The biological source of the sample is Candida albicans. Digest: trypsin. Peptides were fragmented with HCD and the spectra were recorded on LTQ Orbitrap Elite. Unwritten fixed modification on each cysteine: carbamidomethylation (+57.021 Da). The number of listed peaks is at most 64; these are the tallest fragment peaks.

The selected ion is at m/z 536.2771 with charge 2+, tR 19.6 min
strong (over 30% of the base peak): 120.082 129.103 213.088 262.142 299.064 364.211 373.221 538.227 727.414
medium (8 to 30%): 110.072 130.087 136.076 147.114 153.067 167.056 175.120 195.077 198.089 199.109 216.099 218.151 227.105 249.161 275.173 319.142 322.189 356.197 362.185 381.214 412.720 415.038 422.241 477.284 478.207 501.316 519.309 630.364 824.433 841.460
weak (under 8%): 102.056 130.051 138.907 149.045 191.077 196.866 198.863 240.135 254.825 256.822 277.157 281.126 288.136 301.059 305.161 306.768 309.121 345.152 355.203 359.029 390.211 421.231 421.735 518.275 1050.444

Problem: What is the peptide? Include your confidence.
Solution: (+42.01)-STNPEKPTR
Match confidence: confident, 99%

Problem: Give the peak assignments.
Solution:
a1	102.056
b1	130.051
y1	175.120
b2-H2O	213.088
y6-H2O++	355.203
y3-NH3	356.197
y6++	364.211
y3	373.221
y7-NH3++	412.720
y7++	421.231
y4	501.316
y5	630.364
y6	727.414
y7-NH3	824.433
y7	841.460

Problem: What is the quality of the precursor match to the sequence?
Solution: Theoretical m/z 536.2751; mass error +3.7 ppm.